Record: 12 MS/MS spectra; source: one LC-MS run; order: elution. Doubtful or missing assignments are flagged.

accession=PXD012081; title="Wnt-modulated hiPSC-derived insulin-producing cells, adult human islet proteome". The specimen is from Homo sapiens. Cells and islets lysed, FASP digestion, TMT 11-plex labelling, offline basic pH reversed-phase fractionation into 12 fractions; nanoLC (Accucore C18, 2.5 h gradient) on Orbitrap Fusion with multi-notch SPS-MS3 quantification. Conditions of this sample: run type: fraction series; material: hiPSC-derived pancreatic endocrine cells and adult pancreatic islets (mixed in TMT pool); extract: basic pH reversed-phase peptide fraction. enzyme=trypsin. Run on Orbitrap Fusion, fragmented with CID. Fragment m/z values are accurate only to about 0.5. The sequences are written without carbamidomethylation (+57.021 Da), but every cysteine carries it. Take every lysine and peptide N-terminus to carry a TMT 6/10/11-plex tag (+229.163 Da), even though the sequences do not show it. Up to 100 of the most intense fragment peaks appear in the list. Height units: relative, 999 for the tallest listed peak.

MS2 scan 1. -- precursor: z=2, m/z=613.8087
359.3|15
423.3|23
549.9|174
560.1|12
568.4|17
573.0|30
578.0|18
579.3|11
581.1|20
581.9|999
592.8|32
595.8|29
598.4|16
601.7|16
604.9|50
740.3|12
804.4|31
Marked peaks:
y3 +M(ox)TR	423.3
b6	804.4
prec-H2O++	604.9
Candidate sequences:
1) AIGM(ox)ADM(ox)TR, 0.60
2) other, 0.40

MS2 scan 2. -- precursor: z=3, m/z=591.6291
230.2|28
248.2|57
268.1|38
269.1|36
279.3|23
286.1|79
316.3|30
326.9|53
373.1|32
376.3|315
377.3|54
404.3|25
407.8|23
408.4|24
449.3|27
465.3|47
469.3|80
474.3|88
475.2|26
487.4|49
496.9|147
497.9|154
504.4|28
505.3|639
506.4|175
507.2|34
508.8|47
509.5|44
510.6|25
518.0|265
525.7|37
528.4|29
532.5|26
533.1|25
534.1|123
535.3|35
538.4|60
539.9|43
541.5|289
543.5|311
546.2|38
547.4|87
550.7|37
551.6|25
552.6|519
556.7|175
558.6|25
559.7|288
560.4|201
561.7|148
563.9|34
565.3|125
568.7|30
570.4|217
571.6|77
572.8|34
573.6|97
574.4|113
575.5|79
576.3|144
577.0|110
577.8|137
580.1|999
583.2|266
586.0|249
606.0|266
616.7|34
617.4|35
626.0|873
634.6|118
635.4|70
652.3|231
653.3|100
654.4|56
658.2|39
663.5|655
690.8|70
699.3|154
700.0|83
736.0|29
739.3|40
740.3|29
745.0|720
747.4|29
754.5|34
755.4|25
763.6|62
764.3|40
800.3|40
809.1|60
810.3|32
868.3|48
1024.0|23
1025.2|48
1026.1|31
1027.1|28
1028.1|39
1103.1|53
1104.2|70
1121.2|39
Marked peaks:
y1 +K	376.3
y2 +E	505.3
y3 +F	652.3
y4 +S	739.3
b4	658.2
b7++ +SSD	474.3
b8++ +S	518.0
b9++ +S	561.7
b11++ +FE	699.3
b9-H2O++	552.6
b10-H2O++	626.0
prec-H2O+++	586.0
y1 isotope	377.3
y2 isotope	506.4
y3 isotope	653.3
Candidate sequences:
1) DAQNSSDSSFEK, 0.98
Elemental formula: C68[13C]8H119N17[15N]2O29 | Cleavages seen: 6 of 11

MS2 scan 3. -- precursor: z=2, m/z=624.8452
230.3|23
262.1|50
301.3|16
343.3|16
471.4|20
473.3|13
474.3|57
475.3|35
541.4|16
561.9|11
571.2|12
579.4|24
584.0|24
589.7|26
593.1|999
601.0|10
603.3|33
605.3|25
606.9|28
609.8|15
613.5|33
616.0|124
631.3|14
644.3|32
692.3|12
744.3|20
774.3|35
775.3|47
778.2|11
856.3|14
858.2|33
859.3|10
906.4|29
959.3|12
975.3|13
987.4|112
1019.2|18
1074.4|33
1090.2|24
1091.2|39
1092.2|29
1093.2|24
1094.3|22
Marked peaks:
y2 +SR	262.1
y6	644.3
b3 +VM(ox)E	605.3
b7	987.4
b8 +S	1074.4
prec-H2O++	616.0
Candidate sequences:
1) VM(ox)EPLTASR, 0.90
Elemental formula: C50[13C]4H94N13[15N]O17S | Cleavages seen: 3 of 8

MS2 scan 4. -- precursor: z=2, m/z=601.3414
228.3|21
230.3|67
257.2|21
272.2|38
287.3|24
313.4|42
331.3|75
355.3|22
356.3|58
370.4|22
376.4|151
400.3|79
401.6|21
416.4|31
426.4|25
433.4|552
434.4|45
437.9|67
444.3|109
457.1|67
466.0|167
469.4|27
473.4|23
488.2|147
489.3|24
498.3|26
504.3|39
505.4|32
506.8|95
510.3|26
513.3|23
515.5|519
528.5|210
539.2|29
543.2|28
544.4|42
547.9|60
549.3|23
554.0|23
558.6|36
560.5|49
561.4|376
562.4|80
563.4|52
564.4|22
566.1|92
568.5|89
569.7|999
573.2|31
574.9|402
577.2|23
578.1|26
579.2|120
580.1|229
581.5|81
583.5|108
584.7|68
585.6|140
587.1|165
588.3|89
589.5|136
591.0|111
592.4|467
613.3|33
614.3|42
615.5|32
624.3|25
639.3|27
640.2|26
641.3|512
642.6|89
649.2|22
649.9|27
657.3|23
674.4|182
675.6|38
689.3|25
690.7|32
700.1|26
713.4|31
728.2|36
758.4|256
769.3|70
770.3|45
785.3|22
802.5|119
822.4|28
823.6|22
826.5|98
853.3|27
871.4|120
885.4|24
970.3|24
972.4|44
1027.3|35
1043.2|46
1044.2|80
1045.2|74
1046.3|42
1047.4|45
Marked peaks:
y4	528.5
y5 +L	641.3
y7 +TE	871.4
b1 +T	331.3
b3 +TE	561.4
b4 +L	674.4
b3-H2O	543.2
prec-H2O++	592.4
b3 isotope	562.4
Candidate sequences:
1) TTELPQQR, 0.95
Elemental formula: C48[13C]4H89N14[15N]O17 | Cleavages seen: 3 of 7

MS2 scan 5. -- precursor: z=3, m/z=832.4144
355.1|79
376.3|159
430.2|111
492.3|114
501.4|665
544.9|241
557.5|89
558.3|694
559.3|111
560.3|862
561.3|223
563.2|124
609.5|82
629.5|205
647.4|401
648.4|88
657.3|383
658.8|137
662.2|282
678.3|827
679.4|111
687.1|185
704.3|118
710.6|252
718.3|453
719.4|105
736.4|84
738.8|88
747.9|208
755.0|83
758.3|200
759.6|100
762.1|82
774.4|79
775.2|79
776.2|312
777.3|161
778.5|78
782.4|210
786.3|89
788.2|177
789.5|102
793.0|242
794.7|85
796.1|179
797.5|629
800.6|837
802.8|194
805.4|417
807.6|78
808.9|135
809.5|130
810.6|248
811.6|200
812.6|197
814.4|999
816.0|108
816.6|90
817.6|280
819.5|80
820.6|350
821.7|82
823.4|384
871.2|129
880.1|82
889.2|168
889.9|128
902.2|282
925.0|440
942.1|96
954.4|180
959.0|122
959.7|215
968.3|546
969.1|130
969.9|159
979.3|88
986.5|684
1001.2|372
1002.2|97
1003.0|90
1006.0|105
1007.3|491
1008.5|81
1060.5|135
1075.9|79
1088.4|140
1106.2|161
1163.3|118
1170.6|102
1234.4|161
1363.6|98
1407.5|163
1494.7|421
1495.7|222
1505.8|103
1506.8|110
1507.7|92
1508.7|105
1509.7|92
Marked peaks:
y1 +K	376.3
y3 +PS	560.3
y4 +S	647.4
y5 +E	776.2
y7 +PQ	1001.2
y7++	501.4
y8 +S	1088.4
y8++	544.9
y12++	797.5
b4	558.3
b5 +C	718.3
b11	1407.5
b11++	704.3
b12 +S	1494.7
b12++	747.9
b15++ +PQE	925.0
b16++ +S	968.3
b18++ +PS	1060.5
b4 isotope	559.3
y3 isotope	561.3
y4 isotope	648.4
b5 isotope	719.4
y5 isotope	777.3
y7 isotope	1002.2
b12 isotope	1495.7
Candidate sequences:
1) GSLACPSPTCFSPQESPSK, 0.99
Elemental formula: C101[13C]8H173N25[15N]2O35S2 | Cleavages seen: 9 of 18

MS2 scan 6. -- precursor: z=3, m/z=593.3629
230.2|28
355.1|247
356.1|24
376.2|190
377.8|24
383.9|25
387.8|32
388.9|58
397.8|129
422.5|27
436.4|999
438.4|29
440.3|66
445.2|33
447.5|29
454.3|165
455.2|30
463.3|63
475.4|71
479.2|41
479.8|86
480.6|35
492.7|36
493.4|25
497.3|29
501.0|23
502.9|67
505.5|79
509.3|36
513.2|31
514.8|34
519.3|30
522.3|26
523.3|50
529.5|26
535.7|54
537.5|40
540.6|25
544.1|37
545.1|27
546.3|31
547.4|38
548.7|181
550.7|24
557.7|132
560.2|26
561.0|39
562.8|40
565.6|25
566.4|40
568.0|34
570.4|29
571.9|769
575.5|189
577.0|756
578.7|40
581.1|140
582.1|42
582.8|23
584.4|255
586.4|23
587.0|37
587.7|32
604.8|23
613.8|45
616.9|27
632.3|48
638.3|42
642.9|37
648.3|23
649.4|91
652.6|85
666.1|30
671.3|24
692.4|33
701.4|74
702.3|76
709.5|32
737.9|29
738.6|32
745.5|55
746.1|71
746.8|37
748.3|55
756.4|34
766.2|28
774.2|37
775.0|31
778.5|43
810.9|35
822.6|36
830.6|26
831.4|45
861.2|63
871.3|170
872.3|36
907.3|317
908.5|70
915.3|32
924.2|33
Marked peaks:
y1 +K	376.2
y3 +AV	546.3
y6 +PPM	871.3
y6++	436.4
b5++	397.8
b6 +I	907.3
b6++	454.3
b10++	652.6
y6 isotope	872.3
b6 isotope	908.5
Candidate sequences:
1) LHVSQIPPMAVK, 0.98
Elemental formula: C76[13C]8H142N18[15N]2O19S | Cleavages seen: 5 of 11

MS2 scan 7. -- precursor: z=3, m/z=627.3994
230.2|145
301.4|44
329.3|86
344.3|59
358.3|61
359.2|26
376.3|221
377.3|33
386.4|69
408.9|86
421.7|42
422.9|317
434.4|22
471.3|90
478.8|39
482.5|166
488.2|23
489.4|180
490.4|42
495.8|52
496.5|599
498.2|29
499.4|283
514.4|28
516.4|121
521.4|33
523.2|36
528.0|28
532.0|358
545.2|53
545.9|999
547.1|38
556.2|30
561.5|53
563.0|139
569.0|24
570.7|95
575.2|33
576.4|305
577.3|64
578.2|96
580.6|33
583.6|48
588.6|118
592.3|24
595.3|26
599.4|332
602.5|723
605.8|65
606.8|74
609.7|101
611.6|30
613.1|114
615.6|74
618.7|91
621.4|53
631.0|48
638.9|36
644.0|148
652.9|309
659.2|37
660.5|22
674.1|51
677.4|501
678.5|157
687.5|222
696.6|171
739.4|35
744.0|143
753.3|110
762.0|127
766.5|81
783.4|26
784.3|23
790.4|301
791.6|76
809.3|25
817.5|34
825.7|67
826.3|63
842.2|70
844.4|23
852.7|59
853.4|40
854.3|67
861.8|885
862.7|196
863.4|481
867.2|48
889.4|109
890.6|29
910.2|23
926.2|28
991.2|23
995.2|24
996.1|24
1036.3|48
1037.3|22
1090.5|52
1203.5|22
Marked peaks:
y1 +K	376.3
y2 +L	489.4
y3 +S	576.4
y4 +T	677.4
y9++	762.0
b3++ +QKE	422.9
b4++ +F	496.5
b5++ +V	545.9
b6++ +I	602.5
b7++ +T	652.9
b8++ +S	696.6
y2-H2O	471.3
b7-H2O++	644.0
b9-H2O++	744.0
a2 or b8-H2O++	687.5
b9++ or y9-H2O++	753.3
y1 isotope	377.3
y2 isotope	490.4
y3 isotope	577.3
y4 isotope	678.5
Candidate sequences:
1) QKEFVITSLK, 0.99
Elemental formula: C79[13C]12H153N16[15N]3O22 | Cleavages seen: 8 of 9

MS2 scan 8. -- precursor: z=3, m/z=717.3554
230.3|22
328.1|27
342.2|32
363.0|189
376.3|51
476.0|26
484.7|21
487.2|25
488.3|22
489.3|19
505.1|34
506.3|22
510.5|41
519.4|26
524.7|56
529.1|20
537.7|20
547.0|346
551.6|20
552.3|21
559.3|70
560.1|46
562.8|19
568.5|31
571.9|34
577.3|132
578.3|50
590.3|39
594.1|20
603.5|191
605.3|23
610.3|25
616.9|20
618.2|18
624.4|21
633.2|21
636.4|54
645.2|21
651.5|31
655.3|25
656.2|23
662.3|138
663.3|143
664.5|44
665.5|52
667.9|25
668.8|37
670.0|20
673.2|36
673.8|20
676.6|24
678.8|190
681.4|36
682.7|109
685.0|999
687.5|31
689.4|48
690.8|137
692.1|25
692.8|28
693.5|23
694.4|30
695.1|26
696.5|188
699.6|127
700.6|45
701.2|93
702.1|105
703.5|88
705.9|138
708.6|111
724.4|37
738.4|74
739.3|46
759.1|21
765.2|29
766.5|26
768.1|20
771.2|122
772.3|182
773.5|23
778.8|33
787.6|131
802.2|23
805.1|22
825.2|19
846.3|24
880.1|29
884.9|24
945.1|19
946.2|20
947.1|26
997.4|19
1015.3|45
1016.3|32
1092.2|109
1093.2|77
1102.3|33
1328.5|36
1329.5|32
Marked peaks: none made
Candidate sequences: no peptide assigned

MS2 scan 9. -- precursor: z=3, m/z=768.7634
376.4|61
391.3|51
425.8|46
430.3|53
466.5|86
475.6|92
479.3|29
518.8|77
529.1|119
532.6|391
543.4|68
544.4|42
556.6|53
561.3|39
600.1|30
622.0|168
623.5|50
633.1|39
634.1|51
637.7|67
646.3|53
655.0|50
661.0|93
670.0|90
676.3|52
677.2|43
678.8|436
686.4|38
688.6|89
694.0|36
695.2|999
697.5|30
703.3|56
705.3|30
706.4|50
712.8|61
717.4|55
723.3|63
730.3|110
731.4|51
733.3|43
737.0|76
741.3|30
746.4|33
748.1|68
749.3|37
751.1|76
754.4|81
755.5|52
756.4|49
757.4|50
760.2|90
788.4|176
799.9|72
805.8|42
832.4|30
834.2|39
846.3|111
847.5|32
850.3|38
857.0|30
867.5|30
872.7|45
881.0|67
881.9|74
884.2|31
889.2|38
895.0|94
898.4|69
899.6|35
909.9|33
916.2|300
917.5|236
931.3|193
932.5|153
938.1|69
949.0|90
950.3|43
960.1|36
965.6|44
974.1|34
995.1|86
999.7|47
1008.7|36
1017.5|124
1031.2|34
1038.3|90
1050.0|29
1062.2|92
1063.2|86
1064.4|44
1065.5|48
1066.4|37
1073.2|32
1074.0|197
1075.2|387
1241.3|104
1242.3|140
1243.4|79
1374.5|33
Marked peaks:
y6	730.3
y8 +GE	916.2
y9 +D	1031.2
y11 +PL	1241.3
y12++ +K	799.9
b4	706.4
b5++ +K	532.6
b8++ +PLD	695.2
b10++ +GE	788.4
b14++	1017.5
y6 isotope	731.4
Candidate sequences:
1) SLIYKPLDGEWGTNPR, 0.99
Elemental formula: C100[13C]8H168N24[15N]2O29 | Cleavages seen: 6 of 15

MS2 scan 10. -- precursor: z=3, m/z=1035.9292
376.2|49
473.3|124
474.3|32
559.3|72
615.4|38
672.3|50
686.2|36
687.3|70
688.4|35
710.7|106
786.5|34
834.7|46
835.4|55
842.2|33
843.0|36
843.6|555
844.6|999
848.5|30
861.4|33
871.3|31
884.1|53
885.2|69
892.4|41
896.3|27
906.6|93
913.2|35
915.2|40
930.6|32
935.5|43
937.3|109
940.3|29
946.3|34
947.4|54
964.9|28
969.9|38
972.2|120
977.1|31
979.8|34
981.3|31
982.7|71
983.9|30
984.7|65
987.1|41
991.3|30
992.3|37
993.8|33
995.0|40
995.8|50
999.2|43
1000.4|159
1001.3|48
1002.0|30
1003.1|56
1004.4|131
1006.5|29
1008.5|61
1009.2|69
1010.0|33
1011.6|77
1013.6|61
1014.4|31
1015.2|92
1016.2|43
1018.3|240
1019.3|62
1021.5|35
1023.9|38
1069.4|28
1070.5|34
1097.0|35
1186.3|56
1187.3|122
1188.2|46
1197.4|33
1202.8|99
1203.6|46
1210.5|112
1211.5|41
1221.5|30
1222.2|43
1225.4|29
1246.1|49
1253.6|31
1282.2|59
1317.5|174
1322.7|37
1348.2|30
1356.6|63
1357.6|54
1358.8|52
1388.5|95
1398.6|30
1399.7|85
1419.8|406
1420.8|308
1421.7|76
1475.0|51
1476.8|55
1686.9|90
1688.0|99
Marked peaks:
y1 +K	376.2
y2 +P	473.3
y4 +AA	615.4
y13	1322.7
y14 +P	1419.8
y14++	710.7
y25++	1388.5
b5	687.3
b12	1686.9
b13++ +P	892.4
b18++	1097.0
b24++	1317.5
a7 or b12++	843.6
y21++ or b21++	1210.5
y2 isotope	474.3
b5 isotope	688.4
y14 isotope	1420.8
b12 isotope	1688.0
Candidate sequences:
1) TPSGDLAITEKDPPGVGVAGVAAAPK, 0.99
Elemental formula: C130[13C]12H236N31[15N]3O42 | Cleavages seen: 8 of 25

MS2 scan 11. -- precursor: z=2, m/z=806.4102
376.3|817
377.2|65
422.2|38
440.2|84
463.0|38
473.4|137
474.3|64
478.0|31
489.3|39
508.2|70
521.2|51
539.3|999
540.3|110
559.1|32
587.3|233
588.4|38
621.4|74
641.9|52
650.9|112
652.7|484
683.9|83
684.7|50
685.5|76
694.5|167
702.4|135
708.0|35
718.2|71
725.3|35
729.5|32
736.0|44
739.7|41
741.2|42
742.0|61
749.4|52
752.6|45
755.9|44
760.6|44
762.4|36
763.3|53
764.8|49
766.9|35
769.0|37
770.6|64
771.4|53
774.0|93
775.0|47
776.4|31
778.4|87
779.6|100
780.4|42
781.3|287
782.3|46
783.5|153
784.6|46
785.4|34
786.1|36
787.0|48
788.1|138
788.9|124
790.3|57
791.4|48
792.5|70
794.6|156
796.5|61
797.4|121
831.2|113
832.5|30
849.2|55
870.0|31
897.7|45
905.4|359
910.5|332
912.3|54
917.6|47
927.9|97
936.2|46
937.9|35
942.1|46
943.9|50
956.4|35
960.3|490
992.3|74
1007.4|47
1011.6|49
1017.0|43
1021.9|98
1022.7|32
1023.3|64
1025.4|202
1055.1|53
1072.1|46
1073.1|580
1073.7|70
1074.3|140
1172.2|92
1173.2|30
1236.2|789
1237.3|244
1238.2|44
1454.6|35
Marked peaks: none made
Candidate sequences: unidentified

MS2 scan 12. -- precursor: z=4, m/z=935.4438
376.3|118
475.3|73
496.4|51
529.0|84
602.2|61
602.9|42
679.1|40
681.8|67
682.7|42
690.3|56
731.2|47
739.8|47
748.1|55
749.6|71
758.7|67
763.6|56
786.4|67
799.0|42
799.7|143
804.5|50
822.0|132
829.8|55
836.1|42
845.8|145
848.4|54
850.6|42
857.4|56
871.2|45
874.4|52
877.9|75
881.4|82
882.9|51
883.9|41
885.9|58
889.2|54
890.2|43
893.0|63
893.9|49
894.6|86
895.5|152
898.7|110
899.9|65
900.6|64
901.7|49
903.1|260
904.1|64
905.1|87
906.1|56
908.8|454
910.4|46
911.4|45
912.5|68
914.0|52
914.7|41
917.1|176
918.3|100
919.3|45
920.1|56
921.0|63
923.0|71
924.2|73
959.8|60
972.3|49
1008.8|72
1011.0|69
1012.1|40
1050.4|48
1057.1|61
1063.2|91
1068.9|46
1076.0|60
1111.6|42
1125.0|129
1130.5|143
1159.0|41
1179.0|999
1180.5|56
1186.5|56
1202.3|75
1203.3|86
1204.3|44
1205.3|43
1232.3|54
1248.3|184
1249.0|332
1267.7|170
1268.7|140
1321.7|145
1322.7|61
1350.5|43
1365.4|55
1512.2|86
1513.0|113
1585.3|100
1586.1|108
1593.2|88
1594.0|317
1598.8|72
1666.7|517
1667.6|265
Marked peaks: none made
Candidate sequences: no peptide assigned